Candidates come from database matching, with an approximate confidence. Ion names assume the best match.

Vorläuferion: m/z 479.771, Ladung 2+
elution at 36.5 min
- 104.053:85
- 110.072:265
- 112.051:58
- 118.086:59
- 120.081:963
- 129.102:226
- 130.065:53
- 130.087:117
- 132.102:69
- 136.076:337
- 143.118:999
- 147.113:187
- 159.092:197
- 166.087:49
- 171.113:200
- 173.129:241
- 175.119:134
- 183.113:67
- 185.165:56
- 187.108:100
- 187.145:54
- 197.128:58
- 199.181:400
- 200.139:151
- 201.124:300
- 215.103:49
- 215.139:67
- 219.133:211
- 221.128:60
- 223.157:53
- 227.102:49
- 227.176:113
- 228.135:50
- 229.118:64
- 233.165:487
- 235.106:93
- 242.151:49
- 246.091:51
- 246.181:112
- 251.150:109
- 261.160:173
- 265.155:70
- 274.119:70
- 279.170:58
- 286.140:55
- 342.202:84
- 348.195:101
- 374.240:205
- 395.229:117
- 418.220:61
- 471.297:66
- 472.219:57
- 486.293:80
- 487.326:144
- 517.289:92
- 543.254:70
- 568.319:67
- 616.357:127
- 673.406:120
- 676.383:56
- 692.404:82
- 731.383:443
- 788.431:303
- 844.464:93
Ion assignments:
  147.113 y1 +K
  246.181 y2 +V
  374.240 y4 +GA
  487.326 y5 +I
  673.406 y6 +W
  788.431 y7 +D
  171.113 b2 +GI
  286.140 b3 +D
  472.219 b4 +W
  129.102 y1-H2O
  130.087 y1-NH3
  143.118 a2
  228.135 int. GAV
  242.151 int. IGA
  159.092 imm W
Ranking:
  GIDWIGAVK (confident)
PTMs: none
Chemical formula: C45H71N11O12
Calculated mass: 957.5284 Da
Intensity explained: 31%
Protein match: 3-keto-steroid reductase ERG27 (ERG27, Q12452)
Organism: Saccharomyces cerevisiae
Observed mass: 957.527 Da

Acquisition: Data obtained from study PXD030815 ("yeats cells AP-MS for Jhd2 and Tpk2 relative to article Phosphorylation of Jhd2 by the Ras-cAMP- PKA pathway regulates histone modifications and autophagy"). Sample from Saccharomyces cerevisiae. Conditions of this sample: material: affinity-purified protein complexes from cell lysate; medium: YPD rich medium; time: grown to OD600 1.0; extract: anti-FLAG or IgG bead affinity purification, on-bead trypsin digest. Enzymatic digestion was performed using trypsin. Which instrument and fragmentation? Q Exactive HF and HCD.